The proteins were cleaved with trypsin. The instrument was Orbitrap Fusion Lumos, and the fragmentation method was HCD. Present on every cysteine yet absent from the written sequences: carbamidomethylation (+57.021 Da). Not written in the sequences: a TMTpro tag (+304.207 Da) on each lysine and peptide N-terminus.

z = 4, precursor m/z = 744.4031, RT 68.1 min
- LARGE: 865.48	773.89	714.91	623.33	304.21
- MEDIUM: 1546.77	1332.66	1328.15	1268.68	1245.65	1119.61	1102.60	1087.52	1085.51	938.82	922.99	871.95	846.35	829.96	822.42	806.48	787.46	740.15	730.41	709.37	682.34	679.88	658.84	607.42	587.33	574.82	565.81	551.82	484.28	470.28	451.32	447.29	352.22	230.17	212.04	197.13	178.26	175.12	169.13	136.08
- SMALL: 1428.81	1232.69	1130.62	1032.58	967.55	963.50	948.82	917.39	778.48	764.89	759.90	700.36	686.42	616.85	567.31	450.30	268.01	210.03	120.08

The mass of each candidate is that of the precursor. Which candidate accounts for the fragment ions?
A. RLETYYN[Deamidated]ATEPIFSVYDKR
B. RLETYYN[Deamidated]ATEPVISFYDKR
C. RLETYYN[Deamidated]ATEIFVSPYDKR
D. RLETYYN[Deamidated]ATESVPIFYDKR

Answer: B
b and y ions matched: 20 for A, 25 for B, 19 for C and 20 for D.

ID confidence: 0.99
Peak annotations:
175.12  y1
607.42  y2
304.21  y2++
1032.58  y5
1119.61  y6
1232.69  y7
616.85  y7++
1428.81  y9
714.91  y9++
829.96  y11++
865.48  y12++
922.99  y13++
352.22  b3++
967.55  b5
484.28  b5++
1130.62  b6
565.81  b6++
1245.65  b7
623.33  b7++
658.84  b8++
709.37  b9++
1546.77  b10
773.89  b10++
822.42  b11++
871.95  b12++
686.42  b3-NH3
787.46  b4-NH3
700.36  b9-H2O++
764.89  b10-H2O++
963.50  b14-NH3++
740.15  precursor-NH3++++
169.13  internal PV-CO
197.13  internal PV
120.08  imm(F)
136.08  imm(Y)